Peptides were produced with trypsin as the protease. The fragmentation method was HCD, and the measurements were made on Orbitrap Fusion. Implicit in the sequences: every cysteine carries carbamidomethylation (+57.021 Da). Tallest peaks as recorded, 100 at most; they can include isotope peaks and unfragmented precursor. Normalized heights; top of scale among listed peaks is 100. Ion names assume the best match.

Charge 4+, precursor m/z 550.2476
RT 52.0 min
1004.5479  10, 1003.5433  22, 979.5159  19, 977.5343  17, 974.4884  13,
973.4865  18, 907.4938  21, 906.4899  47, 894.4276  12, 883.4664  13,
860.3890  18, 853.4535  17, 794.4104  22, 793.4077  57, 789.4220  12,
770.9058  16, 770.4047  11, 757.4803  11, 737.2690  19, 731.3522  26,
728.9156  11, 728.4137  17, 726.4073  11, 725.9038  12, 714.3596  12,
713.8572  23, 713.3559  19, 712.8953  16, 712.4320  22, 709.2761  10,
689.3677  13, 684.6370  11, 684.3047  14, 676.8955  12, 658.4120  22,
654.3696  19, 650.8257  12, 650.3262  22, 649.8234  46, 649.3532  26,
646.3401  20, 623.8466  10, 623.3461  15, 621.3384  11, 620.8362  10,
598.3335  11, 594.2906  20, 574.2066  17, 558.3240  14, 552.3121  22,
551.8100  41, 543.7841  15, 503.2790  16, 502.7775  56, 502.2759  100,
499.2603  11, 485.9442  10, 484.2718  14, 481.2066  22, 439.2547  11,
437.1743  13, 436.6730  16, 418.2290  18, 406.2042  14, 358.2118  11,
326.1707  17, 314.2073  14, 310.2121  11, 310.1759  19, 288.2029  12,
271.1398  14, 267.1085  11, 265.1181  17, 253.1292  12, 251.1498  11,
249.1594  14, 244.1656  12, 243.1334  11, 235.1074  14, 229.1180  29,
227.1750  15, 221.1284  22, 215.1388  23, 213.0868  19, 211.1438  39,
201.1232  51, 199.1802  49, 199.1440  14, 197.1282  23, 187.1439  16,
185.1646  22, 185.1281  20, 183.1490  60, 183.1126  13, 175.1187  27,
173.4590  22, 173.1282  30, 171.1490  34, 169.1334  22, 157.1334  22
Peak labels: 481.2066 is y4; 543.7841 is y9^2; 574.2066 is b4; 594.2906 is y5; 649.8234 is y11^2; 650.3262 is y11^2 isotope; 650.8257 is y11^2 2nd isotope; 684.3047 is y16^3; 684.6370 is y16^3 isotope; 709.2761 is a5; 731.3522 is y6; 737.2690 is b5; 860.3890 is y7
Leading candidate: FCEHYYPDLIEHLSSCK, probable, 90%
Modifications: only the fixed ones
Chemical formula: C98H140N24O30S2
Calculated monoisotopic mass: 2196.9609 Da
Explained intensity: 12%
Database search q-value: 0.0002